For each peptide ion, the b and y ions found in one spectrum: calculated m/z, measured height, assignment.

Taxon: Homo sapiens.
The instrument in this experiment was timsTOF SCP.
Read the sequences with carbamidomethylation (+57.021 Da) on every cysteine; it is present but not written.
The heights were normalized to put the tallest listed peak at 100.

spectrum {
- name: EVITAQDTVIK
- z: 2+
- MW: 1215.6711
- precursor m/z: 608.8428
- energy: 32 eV
# peak_mz	rel_int	Annotation
774.436	100	y_7
443.250	75	b_4
988.567	55	y_9
575.340	54	y_5
875.483	50	y_8
342.202	49	b_3
229.118	47	b_2
460.313	46	y_4
703.398	46	y_6
260.197	33	y_2
514.287	31	b_5
858.420	26	b_8
1087.636	22	y_10
}

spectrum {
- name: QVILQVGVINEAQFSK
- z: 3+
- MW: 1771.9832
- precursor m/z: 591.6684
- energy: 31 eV
# peak_mz	rel_int	Annotation
823.394	100	y_7
509.272	74	y_4
681.429	54	b_6
341.218	53	b_3
580.309	51	y_5
936.479	47	y_8
582.361	46	b_5
454.302	41	b_4
1035.547	39	y_9
738.451	38	b_7
1092.568	34	y_10
381.213	32	y_3
950.603	31	b_9
709.352	29	y_6
837.519	29	b_8
1193.689	28	b_11
}

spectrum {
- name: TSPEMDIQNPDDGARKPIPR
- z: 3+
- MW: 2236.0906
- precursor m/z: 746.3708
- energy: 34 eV
# peak_mz	rel_int	Annotation
911.965	100	y_16 2+
846.445	90	y_15 2+
611.339	58	y_11 2+
505.299	55	y_9 2+
668.360	50	y_12 2+
788.931	48	y_14 2+
976.486	47	y_17 2+
447.785	45	y_8 2+
1025.013	42	y_18 2+
415.182	39	b_4
732.389	29	y_13 2+
546.223	22	b_5
482.309	20	y_4
774.334	20	b_7
661.250	17	b_6
610.404	9	y_5
419.275	3	y_7 2+
}

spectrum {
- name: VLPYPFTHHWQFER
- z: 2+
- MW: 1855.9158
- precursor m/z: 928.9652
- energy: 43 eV
# peak_mz	rel_int	Annotation
579.289	100	y_4
473.276	71	b_4
765.368	71	y_5
1039.486	68	y_7
1092.562	38	b_9
}

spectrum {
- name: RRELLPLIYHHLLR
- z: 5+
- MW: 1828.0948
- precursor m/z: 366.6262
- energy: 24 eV
# peak_mz	rel_int	Annotation
334.714	100	b_5 2+
278.172	67	b_4 2+
419.738	46	y_6 2+
668.420	44	b_5
538.346	43	y_4
401.287	39	y_3
338.206	31	y_5 2+
951.552	26	y_7
555.336	21	b_4
675.405	18	y_5
}

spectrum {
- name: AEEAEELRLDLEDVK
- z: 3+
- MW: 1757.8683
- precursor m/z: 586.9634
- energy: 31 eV
# peak_mz	rel_int	Annotation
715.380	100	y_12 2+
550.819	82	y_9 2+
201.087	81	b_2
679.862	69	y_11 2+
779.902	64	y_13 2+
401.167	63	b_4
361.208	60	y_3
246.181	55	y_2
772.336	55	b_7
987.547	41	y_8
}